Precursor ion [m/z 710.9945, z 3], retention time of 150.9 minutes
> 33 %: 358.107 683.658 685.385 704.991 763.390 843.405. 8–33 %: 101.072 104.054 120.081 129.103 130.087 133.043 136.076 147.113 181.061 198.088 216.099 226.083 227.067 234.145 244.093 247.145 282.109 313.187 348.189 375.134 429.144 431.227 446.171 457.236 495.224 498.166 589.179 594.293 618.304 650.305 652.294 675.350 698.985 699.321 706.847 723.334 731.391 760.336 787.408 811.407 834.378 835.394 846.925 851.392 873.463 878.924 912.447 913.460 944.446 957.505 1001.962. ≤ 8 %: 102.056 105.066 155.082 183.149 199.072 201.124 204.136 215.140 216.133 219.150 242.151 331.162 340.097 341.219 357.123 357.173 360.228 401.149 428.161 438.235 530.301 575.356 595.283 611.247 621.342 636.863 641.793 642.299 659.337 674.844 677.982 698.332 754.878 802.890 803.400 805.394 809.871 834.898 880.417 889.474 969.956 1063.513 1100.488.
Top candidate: QDMAC(+57.02)LIREYQEVM(+15.99)NSK (prob. 99%)
Elemental formula: C87H143N25O31S3
Monoisotopic mass: 2129.9544 Da
Matched intensity: 66%
Cleavages seen: 14 of 16
Neutral mass: 2129.962 Da
Ion assignments:
m/z 101.07: a1
m/z 102.06: immonium E
m/z 104.05: immonium M
m/z 129.10: y1-H2O
m/z 130.09: y1-NH3
m/z 133.04: immonium C(cam)
m/z 136.08: immonium Y
m/z 147.11: y1
m/z 216.10: a2
m/z 216.13: y2-H2O
m/z 226.08: b2-H2O
m/z 227.07: b2-NH3
m/z 234.15: y2
m/z 244.09: b2
m/z 331.16: y3-NH3
m/z 348.19: y3
m/z 357.12: b3-H2O
m/z 358.11: b3-NH3
m/z 375.13: b3
m/z 428.16: b4-H2O
m/z 429.14: b4-NH3
m/z 431.23: y4-CH4SO
m/z 446.17: b4
m/z 495.22: y4
m/z 589.18: b5-NH3
m/z 594.29: y5
m/z 618.30: y10-CH4SO++
m/z 641.79: y10-NH3++
m/z 642.30: y10-NH3++ isotope
m/z 650.31: y10++
m/z 659.34: y6-CH4SO
m/z 674.84: y11-CH4SO++
m/z 675.35: y11-CH4SO++ isotope
m/z 698.33: y11-NH3++
m/z 704.99: precursor-H2O+++
m/z 706.85: y11++
m/z 723.33: y6
m/z 731.39: y12-CH4SO++
m/z 754.88: y12-NH3++
m/z 760.34: b12-H2O++
m/z 763.39: y12++
m/z 809.87: b13-H2O++
m/z 811.41: y13-CH4SO++
m/z 834.90: y13-NH3++
m/z 835.39: y13-NH3++ isotope
m/z 843.41: y13++
m/z 846.93: y14-CH4SO++
m/z 851.39: y7
m/z 878.92: y14++
m/z 912.45: y15-CH4SO++
m/z 944.45: y15++
m/z 969.96: y16-CH4SO++
m/z 1001.96: y16++
m/z 1100.49: b9-NH3

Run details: The sample derives from Homo sapiens. Digestion enzyme: trypsin. Ion dissociation was performed by HCD.